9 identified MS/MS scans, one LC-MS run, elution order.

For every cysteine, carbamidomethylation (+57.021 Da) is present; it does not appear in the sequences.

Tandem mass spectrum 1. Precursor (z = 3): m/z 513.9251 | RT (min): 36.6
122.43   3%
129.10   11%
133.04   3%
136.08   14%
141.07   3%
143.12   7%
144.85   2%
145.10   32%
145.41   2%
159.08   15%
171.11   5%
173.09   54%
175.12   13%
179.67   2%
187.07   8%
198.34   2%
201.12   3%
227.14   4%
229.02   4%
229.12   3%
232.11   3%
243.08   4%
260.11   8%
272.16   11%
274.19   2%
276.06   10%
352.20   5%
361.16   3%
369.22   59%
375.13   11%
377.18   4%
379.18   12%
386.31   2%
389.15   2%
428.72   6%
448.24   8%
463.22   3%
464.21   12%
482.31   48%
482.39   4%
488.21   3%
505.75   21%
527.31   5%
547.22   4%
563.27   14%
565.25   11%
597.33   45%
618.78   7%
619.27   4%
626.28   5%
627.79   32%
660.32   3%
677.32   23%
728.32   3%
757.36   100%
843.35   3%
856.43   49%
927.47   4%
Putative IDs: {"VKEVAVADYTSSDR": "highly likely, 90%"}
What each peak is: 136.08: Y immonium, 175.12: y1, 377.18: y3, 464.21: y4, 527.31: b5, 565.25: y5, 728.32: y6, 843.35: y7
Likely also present: TAVCDIPPR [z=2] - 173.09: b2, 369.22: y3, 482.31: y4, 597.33: y5, 757.36: y6, 856.43: y7, 927.47: y8

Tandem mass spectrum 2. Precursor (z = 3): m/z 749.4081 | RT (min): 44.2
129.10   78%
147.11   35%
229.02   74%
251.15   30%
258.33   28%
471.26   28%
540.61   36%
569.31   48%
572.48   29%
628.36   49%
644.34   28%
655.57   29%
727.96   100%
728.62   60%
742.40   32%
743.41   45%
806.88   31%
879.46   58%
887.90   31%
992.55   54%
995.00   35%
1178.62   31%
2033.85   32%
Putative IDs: {"KADGVKEPQTTVIHNPVDGIK": "highly likely, 90%"}
What each peak is: 129.10: y1-H2O, 147.11: y1, 471.26: b5, 569.31: b11-H2O^2, 628.36: y6, 742.40: y7, 743.41: precursor-H2O^3, 879.46: y8, 992.55: y9

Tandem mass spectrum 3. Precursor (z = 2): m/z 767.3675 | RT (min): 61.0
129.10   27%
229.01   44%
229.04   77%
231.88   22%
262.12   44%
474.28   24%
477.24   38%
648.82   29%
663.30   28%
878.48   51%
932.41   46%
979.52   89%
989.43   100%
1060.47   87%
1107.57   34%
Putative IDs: {"GGFVLAGPGDADGASSR": "highly likely, 90%"}
What each peak is: 262.12: b3, 474.28: b5, 477.24: y5, 663.30: y7, 932.41: y10, 989.43: y11, 1060.47: y12

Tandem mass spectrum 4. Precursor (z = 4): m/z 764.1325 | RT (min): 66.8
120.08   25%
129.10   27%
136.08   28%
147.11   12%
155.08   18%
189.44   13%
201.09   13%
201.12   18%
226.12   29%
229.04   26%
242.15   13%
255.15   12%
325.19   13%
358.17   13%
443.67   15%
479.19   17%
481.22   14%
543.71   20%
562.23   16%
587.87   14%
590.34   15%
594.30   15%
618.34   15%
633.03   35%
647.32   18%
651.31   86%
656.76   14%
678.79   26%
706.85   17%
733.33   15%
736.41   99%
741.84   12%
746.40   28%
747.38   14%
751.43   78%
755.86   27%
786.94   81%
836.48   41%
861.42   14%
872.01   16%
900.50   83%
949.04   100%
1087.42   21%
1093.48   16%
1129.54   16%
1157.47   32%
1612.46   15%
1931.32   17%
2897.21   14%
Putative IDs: {"EM(ox)AHGSQEAEAPGAVAGAAEVPREPPILPR": "highly likely, 90%"}
What each peak is: 226.12: internal-APG, 242.15: internal-AVA, 255.15: y2-NH3, 325.19: internal-PGAV, 443.67: b8^2, 479.19: b9^2, 543.71: b10^2, 633.03: y19^3, 751.43: y14^2, 786.94: y15^2, 836.48: y16^2, 872.01: y17^2, 900.50: y18^2, 949.04: y19^2, 1157.47: b11

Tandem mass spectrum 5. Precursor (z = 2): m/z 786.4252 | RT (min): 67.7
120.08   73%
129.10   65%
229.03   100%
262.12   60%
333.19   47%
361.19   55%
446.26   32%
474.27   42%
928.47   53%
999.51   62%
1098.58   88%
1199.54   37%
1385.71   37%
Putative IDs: {"GGFVLVAHSDSEILK": "highly likely, 90%"}
What each peak is: 120.08: F immonium, 129.10: y1-H2O, 262.12: b3, 333.19: a4, 361.19: b4, 474.27: b5, 928.47: y8, 999.51: y9, 1098.58: y10

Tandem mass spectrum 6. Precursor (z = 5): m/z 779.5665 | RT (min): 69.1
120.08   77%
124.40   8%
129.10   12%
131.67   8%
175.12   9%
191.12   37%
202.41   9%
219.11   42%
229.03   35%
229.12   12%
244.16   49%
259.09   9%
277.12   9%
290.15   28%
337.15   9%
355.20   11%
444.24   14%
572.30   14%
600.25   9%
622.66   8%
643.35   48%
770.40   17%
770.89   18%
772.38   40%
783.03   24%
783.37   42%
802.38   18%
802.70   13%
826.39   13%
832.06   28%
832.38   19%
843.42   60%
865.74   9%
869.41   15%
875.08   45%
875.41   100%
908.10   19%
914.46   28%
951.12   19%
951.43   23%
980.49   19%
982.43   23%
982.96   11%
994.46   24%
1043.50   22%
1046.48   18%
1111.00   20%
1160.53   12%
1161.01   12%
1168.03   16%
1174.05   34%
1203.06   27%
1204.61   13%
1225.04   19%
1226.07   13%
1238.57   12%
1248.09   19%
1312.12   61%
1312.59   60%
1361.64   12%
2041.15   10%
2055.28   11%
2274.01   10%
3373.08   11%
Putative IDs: {"FAALEQPEVERRPSPHDEEEFEVEEAAEAQAEPK": "almost certain, 99%"}
What each peak is: 120.08: F immonium, 129.10: y1-H2O, 191.12: a2, 219.11: b2, 229.12: internal-EV, 244.16: y2, 259.09: internal-EE, 277.12: internal-EF, 290.15: b3, 355.20: y3-H2O, 444.24: y4, 572.30: y5, 643.35: y6, 772.38: y7, 783.03: b20^3, 783.37: b20^3 M+1, 826.39: y8-NH3, 832.06: b21^3, 843.42: y8, 869.41: b8-NH3, 875.08: b22^3, 875.41: y23^3, 908.10: b23^3, 914.46: y9, 951.12: b24^3, 980.49: b17^2, 1043.50: y10, 1046.48: y27^3, 1174.05: b20^2, 1238.57: b21-H2O^2, 1312.12: b22^2, 1312.59: y23^2, 1361.64: b23^2

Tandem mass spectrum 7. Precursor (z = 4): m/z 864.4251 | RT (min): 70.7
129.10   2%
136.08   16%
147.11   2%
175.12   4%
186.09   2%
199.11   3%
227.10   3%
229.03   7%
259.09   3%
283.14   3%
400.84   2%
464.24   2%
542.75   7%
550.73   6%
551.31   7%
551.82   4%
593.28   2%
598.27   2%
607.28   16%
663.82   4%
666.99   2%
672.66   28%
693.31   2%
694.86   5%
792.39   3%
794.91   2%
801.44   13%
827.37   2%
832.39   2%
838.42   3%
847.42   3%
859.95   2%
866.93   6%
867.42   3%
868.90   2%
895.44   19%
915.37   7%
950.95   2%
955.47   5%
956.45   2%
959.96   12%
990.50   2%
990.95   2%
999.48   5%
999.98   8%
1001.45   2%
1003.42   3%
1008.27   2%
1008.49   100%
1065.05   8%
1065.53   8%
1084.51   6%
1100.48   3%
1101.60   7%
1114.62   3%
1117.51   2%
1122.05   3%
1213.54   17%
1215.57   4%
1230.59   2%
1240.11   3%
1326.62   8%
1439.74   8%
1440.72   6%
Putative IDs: {"LPHNATTGYEELLPEGGSAEATDGSGTLQGGLRR": "highly likely, 90%"}
What each peak is: 136.08: Y immonium, 175.12: y1, 186.09: internal-NA, 199.11: internal-PE-CO, 227.10: internal-PE, 259.09: internal-EE, 542.75: b10^2, 551.31: y11^2, 598.27: b11-H2O^2, 607.28: b11^2, 663.82: b12^2, 672.66: y21^3, 694.86: y14^2, 792.39: b8, 794.91: y16^2, 838.42: y17^2, 866.93: y18^2, 895.44: y19^2, 950.95: y20-H2O^2, 955.47: b9, 959.96: y20^2, 999.48: y21-H2O^2, 999.98: y21-NH3^2, 1008.49: y21^2, 1084.51: b10, 1101.60: y11, 1213.54: b11, 1326.62: b12

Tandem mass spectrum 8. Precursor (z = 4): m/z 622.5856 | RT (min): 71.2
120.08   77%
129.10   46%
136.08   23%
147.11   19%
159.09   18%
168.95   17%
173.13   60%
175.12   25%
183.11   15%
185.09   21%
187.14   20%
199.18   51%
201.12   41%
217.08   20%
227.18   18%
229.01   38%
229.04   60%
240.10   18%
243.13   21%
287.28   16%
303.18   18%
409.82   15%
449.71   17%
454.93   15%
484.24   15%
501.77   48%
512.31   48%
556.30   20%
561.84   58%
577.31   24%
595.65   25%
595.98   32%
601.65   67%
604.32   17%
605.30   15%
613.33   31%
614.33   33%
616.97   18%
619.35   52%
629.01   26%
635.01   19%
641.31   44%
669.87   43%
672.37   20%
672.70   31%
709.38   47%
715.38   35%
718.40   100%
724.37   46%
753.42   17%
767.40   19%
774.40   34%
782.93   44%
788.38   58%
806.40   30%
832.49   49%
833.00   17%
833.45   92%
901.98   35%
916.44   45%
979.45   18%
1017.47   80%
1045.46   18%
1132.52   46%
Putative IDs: {"ETIELVHTEPTDVAQLPSRVPR": "almost certain, 98%"}
What each peak is: 175.12: y1, 484.24: internal-PTDVA, 512.31: y9^2, 561.84: y10^2, 601.65: y16^3, 619.35: y11^2, 669.87: y12^2, 672.37: y18^3, 672.70: y18^3 M+1, 715.38: y19^3, 718.40: y13^2, 782.93: y14^2, 833.45: y15^2, 901.98: y16^2

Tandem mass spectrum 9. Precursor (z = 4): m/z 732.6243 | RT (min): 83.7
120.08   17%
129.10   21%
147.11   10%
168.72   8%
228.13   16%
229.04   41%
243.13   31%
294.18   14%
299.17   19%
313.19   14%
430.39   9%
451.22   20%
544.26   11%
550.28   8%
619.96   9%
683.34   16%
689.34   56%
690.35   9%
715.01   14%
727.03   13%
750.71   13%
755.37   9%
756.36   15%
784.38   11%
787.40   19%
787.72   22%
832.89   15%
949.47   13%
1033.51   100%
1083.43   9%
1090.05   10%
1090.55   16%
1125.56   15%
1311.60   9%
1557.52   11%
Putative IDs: {"(pyro)-QPLEVQALPAALDRVESEDKHESPASK": "highly likely, 90%"}
What each peak is: 129.10: y1-H2O, 147.11: y1, 228.13: internal-VQ, 243.13: internal-LE, 294.18: a3, 299.17: internal-VQA, 313.19: internal-QAL, 451.22: b4, 550.28: b5, 689.34: y19^3, 727.03: y20^3, 750.71: y21^3, 755.37: y7, 949.47: y17^2, 1033.51: y19^2, 1090.05: y20^2, 1090.55: y20^2 M+1, 1125.56: y21^2

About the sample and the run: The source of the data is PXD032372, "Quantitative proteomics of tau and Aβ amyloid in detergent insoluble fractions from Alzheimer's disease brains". The sample was taken from Homo sapiens. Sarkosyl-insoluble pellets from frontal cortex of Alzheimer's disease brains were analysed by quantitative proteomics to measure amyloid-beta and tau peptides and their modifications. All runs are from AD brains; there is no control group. Sample conditions: material: frontal cortex; clinical group: Alzheimer's disease. For digestion, trypsin was used. Acquisition details: instrument Orbitrap Eclipse, fragmentation HCD.